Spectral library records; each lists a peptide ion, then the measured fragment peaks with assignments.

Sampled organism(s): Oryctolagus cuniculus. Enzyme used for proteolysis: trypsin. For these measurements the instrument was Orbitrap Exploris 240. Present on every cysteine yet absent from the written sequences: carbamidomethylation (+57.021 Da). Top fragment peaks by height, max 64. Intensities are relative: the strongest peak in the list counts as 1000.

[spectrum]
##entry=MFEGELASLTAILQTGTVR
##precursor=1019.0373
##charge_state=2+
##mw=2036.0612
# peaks
MZ 110.0716 y 132
MZ 120.0807 y 731 ion immonium F
MZ 129.1025 y 236
MZ 130.0657 y 161
MZ 130.0865 y 136
MZ 133.0434 y 181
MZ 136.0757 y 427
MZ 147.1133 y 239
MZ 159.0923 y 145
MZ 163.1119 y 185
MZ 169.0974 y 152
MZ 175.1189 y 411 ion y1
MZ 183.1484 y 300
MZ 211.1445 y 319
MZ 228.1338 y 134
MZ 234.1451 y 793
MZ 251.1216 y 447 ion a2
MZ 258.0893 y 471
MZ 266.1515 y 138
MZ 277.1176 y 154
MZ 279.1176 y 241 ion b2
MZ 300.1562 y 139 ion int(GEL)
MZ 316.1161 y 159 ion int(EGE)
MZ 349.1718 y 438
MZ 357.1588 y 322
MZ 371.1744 y 324
MZ 462.2595 y 164
MZ 470.2508 y 231
MZ 472.1857 y 482
MZ 476.2235 y 135
MZ 543.2266 y 183
MZ 551.3625 y 157
MZ 575.3445 y 187
MZ 585.2735 y 162
MZ 600.2431 y 143
MZ 661.3624 y 278 ion y6
MZ 685.3414 y 251
MZ 692.3549 y 176
MZ 703.4056 y 210
MZ 713.3355 y 235
MZ 751.4755 y 133
MZ 774.4437 y 375 ion y7
MZ 775.4572 y 156
MZ 779.4756 y 146
MZ 798.4160 y 206
MZ 826.4164 y 326
MZ 847.4586 y 209
MZ 866.5017 y 168
MZ 887.5363 y 378 ion y8
MZ 939.5055 y 159
MZ 958.5707 y 455 ion y9
MZ 1008.5313 y 156
MZ 1012.6031 y 341
MZ 1059.6200 y 896 ion y10
MZ 1099.6385 y 441
MZ 1172.6967 y 375 ion y11
MZ 1173.7242 y 295
MZ 1212.7214 y 235
MZ 1259.7365 y 1000 ion y12
MZ 1330.7708 y 834 ion y13
MZ 1332.7474 y 138
MZ 1382.8153 y 202
MZ 1443.8459 y 320 ion y14
MZ 1568.8938 y 145
Reliability: 99%

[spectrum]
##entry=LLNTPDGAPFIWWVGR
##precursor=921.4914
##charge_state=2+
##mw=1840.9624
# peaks
MZ 110.0713 y 144
MZ 120.0809 y 388 ion immonium F
MZ 129.1023 y 293
MZ 130.0654 y 140
MZ 130.0858 y 90
MZ 136.0758 y 265
MZ 141.1027 y 56
MZ 143.1177 y 53
MZ 147.1127 y 152
MZ 159.0912 y 122 ion immonium W
MZ 163.1121 y 71
MZ 169.0976 y 62
MZ 169.1333 y 92
MZ 170.0606 y 49
MZ 171.0771 y 71
MZ 171.1130 y 59
MZ 173.0923 y 180
MZ 173.1288 y 54
MZ 175.1190 y 157 ion y1
MZ 183.1494 y 48
MZ 186.1239 y 128
MZ 188.1030 y 86
MZ 197.1296 y 76
MZ 198.0876 y 53
MZ 199.1806 y 227 ion a2
MZ 201.0871 y 260
MZ 201.1245 y 71
MZ 204.1342 y 295
MZ 213.0882 y 54
MZ 215.1397 y 74
MZ 216.0976 y 171
MZ 227.1756 y 219 ion b2
MZ 228.1341 y 80
MZ 230.1148 y 61
MZ 232.1413 y 71 ion y2
MZ 233.1647 y 103
MZ 261.1600 y 81
MZ 270.1102 y 75 ion int(PDG)
MZ 314.1718 y 89
MZ 317.2185 y 413
MZ 341.1451 y 84 ion int(PDGA)
MZ 341.2202 y 96 ion b3
MZ 346.1401 y 137
MZ 358.2166 y 49 ion int(PFI)
MZ 413.2205 y 165
MZ 431.2296 y 400
MZ 441.2140 y 412
MZ 459.2244 y 1000
MZ 464.2879 y 285
MZ 517.2925 y 95 ion y4
MZ 518.2874 y 52
MZ 578.2973 y 90
MZ 606.2922 y 445
MZ 649.3560 y 80
MZ 701.3607 y 64
MZ 703.3706 y 125 ion y5
MZ 719.3796 y 50
MZ 1060.5771 y 327 ion y8
MZ 1061.5758 y 367 ion y8 iso1
MZ 1188.6376 y 203 ion y10
MZ 1303.6749 y 80 ion y11
MZ 1304.6583 y 107
MZ 1400.7201 y 367 ion y12
MZ 1401.7139 y 485 ion y12 iso1
Reliability: 99%

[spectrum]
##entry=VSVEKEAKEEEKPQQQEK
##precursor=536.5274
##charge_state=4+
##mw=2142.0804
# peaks
MZ 110.0716 y 67
MZ 115.0869 y 39
MZ 129.1022 y 508 ion y1-H2O
MZ 130.0867 y 70 ion y1-NH3
MZ 136.0758 y 145
MZ 145.0976 y 64
MZ 147.1124 y 87 ion y1
MZ 149.0452 y 164
MZ 159.1129 y 298 ion a2
MZ 167.0553 y 219
MZ 168.0558 y 31
MZ 173.0923 y 75
MZ 187.1078 y 144 ion b2
MZ 201.1245 y 43
MZ 221.0853 y 56
MZ 223.0629 y 35
MZ 226.1197 y 42
MZ 239.0945 y 86
MZ 240.1350 y 137
MZ 258.1464 y 48 ion y2-H2O
MZ 264.8743 y 31
MZ 281.0517 y 220
MZ 299.0617 y 1000
MZ 316.7960 y 34
MZ 318.7914 y 135
MZ 332.8084 y 37
MZ 336.8039 y 68
MZ 339.6527 y 45
MZ 344.9762 y 76
MZ 359.0284 y 142
MZ 363.7877 y 38
MZ 379.1969 y 40 ion y6²⁺
MZ 387.1932 y 47 ion y3-NH3
MZ 415.0374 y 385
MZ 415.1036 y 32
MZ 427.0026 y 39
MZ 482.7489 y 34
MZ 486.2533 y 32 ion int(VEKE)
MZ 500.7384 y 38
MZ 501.0209 y 47
MZ 503.1100 y 102
MZ 509.2377 y 31
MZ 516.0426 y 93
MZ 518.2326 y 31
MZ 534.7642 y 35
MZ 576.9640 y 40 ion y14³⁺
MZ 613.9738 y 39
MZ 614.3063 y 59
MZ 620.3116 y 70
MZ 636.8083 y 38 ion y10²⁺
MZ 644.3292 y 51
MZ 678.2966 y 37
MZ 682.0136 y 96 ion y17³⁺
MZ 701.3547 y 33
MZ 736.3604 y 55
MZ 736.8794 y 40
MZ 757.3873 y 261 ion y6
MZ 791.8867 y 30 ion y13-H2O²⁺
MZ 800.8959 y 71 ion y13²⁺
MZ 847.4265 y 32
MZ 864.9475 y 56 ion y14²⁺
MZ 865.4369 y 44
MZ 920.4623 y 31 ion y15-H2O²⁺
MZ 929.4596 y 55 ion y15²⁺
Reliability: 99%

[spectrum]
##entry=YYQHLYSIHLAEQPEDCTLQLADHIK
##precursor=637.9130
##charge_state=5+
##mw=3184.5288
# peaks
MZ 110.0713 y 856 ion immonium H
MZ 120.0809 y 290
MZ 129.1023 y 271 ion y1-H2O
MZ 130.0861 y 119 ion y1-NH3
MZ 133.0432 y 167 ion immonium C(cam)
MZ 133.0609 y 98
MZ 136.0758 y 1000 ion immonium Y
MZ 143.1178 y 180
MZ 147.1128 y 230 ion y1
MZ 171.1129 y 156
MZ 171.1493 y 110
MZ 175.1190 y 230
MZ 187.1440 y 112
MZ 199.1078 y 119 ion int(PE-CO)
MZ 221.1284 y 455
MZ 227.1017 y 150 ion int(PE)
MZ 249.1240 y 398
MZ 251.1510 y 146 ion int(HL)
MZ 294.1545 y 110
MZ 299.1390 y 202 ion a2
MZ 324.1291 y 112 ion int(ADH)
MZ 342.1295 y 203 ion int(PED)
MZ 348.1925 y 200
MZ 397.2582 y 169 ion y3
MZ 437.2153 y 110 ion int(LADH)
MZ 512.2838 y 111 ion y4
MZ 530.2495 y 103
MZ 532.7719 y 147
MZ 582.3032 y 260
MZ 583.3209 y 352 ion y5
MZ 586.3618 y 98
MZ 587.7949 y 192
MZ 603.2974 y 329 ion b9²⁺
MZ 608.2602 y 108
MZ 629.2675 y 127
MZ 642.8179 y 139
MZ 643.3130 y 304
MZ 651.8257 y 133
MZ 652.3289 y 169
MZ 657.3347 y 94 ion y11²⁺
MZ 659.8336 y 175 ion b10²⁺
MZ 678.3550 y 114
MZ 695.3521 y 227 ion b11²⁺
MZ 696.4047 y 436 ion y6
MZ 700.3566 y 229
MZ 705.3392 y 148 ion b5
MZ 750.8959 y 112
MZ 751.3937 y 131
MZ 759.8754 y 397 ion b12²⁺
MZ 768.3904 y 196
MZ 770.3737 y 127 ion y13²⁺
MZ 770.8800 y 132 ion y13²⁺ iso1
MZ 802.4429 y 168
MZ 807.4371 y 346 ion y7-NH3
MZ 815.3961 y 127 ion b13-NH3²⁺
MZ 823.9044 y 333 ion b13²⁺
MZ 824.4275 y 467
MZ 825.4530 y 155
MZ 887.4628 y 111
MZ 937.5723 y 142
MZ 970.4944 y 130
MZ 1050.5061 y 119 ion b8-H2O
MZ 1068.5183 y 114 ion b8
MZ 1174.5834 y 158
Reliability: 99%

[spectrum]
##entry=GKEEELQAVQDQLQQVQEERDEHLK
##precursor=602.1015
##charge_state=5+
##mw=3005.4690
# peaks
MZ 110.0713 y 964 ion immonium H
MZ 120.0809 y 826
MZ 127.0869 y 187
MZ 129.0662 y 168
MZ 129.1024 y 620 ion y1-H2O
MZ 130.0862 y 261 ion y1-NH3
MZ 133.0432 y 187
MZ 136.0759 y 851
MZ 143.1182 y 240
MZ 147.1130 y 495 ion y1
MZ 157.1337 y 1000
MZ 159.0924 y 166
MZ 171.1128 y 136
MZ 173.1286 y 258
MZ 175.1191 y 600
MZ 185.1287 y 538
MZ 185.1630 y 182
MZ 187.1079 y 161
MZ 197.1284 y 166
MZ 199.0721 y 171
MZ 199.1802 y 202
MZ 201.1235 y 293
MZ 228.1345 y 137
MZ 229.1302 y 166
MZ 237.1357 y 145
MZ 244.0927 y 344
MZ 260.1969 y 150 ion y2
MZ 312.1553 y 147 ion y5-H2O²⁺
MZ 536.2515 y 254
MZ 555.3029 y 139
MZ 559.3241 y 166
MZ 573.2516 y 212 ion b5
MZ 592.2974 y 188 ion y9²⁺
MZ 641.8314 y 184 ion y10²⁺
MZ 655.2895 y 336
MZ 661.3516 y 188
MZ 663.3295 y 163
MZ 665.2908 y 375
MZ 677.3519 y 300
MZ 686.3411 y 171 ion b6
MZ 694.3611 y 208
MZ 697.3436 y 164 ion y11-NH3²⁺
MZ 705.8534 y 240 ion y11²⁺
MZ 755.3304 y 352
MZ 761.3757 y 297 ion y12-NH3²⁺
MZ 769.8862 y 225 ion y12²⁺
MZ 773.4165 y 487
MZ 796.3336 y 395
MZ 811.8706 y 628
MZ 814.3964 y 144 ion b7
MZ 818.4387 y 145
MZ 826.4298 y 150 ion y13²⁺
MZ 860.4901 y 141
MZ 872.4816 y 301
MZ 885.4359 y 167 ion b8
MZ 889.4752 y 152
MZ 890.4649 y 145 ion y14²⁺
MZ 911.4562 y 148
MZ 933.4817 y 298
MZ 943.4005 y 267
MZ 948.4716 y 157
MZ 959.5690 y 155
MZ 1044.4504 y 471
MZ 1172.5049 y 374
Reliability: 99%

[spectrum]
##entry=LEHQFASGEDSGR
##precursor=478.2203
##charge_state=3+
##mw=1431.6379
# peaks
MZ 110.0712 y 984 ion immonium H
MZ 112.0873 y 121 ion immonium R-NH3
MZ 113.0709 y 97
MZ 115.0869 y 147
MZ 116.0712 y 131
MZ 117.0662 y 72 ion int(SG-CO)
MZ 120.0809 y 710 ion immonium F
MZ 127.0868 y 77
MZ 129.0664 y 94
MZ 129.1022 y 1000
MZ 130.0868 y 205
MZ 133.0434 y 165
MZ 136.0759 y 419
MZ 140.0708 y 82
MZ 141.0660 y 109 ion int(AS-H2O)
MZ 141.1032 y 96
MZ 145.0607 y 122 ion int(SG)
MZ 147.1125 y 260
MZ 155.0804 y 82
MZ 157.0613 y 71
MZ 158.0922 y 248 ion y1-NH3
MZ 159.0768 y 182 ion int(AS)
MZ 175.1191 y 638 ion y1
MZ 185.0924 y 86
MZ 187.0717 y 150 ion int(GE)
MZ 213.0888 y 70
MZ 215.1151 y 87 ion y2-NH3
MZ 215.1400 y 97 ion a2
MZ 226.1197 y 90
MZ 232.1397 y 85 ion y2
MZ 244.1648 y 70
MZ 249.0997 y 142 ion int(EH-H2O)
MZ 266.1229 y 234 ion int(HQ)
MZ 267.1092 y 101 ion int(EH)
MZ 270.1094 y 74
MZ 280.1131 y 86
MZ 305.6528 y 104
MZ 306.8092 y 77
MZ 314.1660 y 300
MZ 316.7982 y 139
MZ 318.7921 y 173
MZ 319.1733 y 805 ion y3
MZ 349.6852 y 79
MZ 380.1939 y 259 ion b3
MZ 395.1728 y 127
MZ 397.2206 y 119
MZ 406.7390 y 117
MZ 434.1994 y 676 ion y4
MZ 508.2522 y 297 ion b4
MZ 509.2655 y 78
MZ 519.2504 y 206
MZ 534.2573 y 88
MZ 545.2341 y 134 ion y5-H2O
MZ 563.2449 y 201 ion y5
MZ 609.3012 y 87
MZ 617.2930 y 115
MZ 620.2629 y 505 ion y6
MZ 647.3535 y 74
MZ 655.3237 y 150 ion b5
MZ 662.3431 y 94
MZ 689.2872 y 74 ion y7-H2O
MZ 707.2946 y 493 ion y7
MZ 726.3619 y 81 ion b6
MZ 778.3430 y 71 ion y8
Reliability: 99%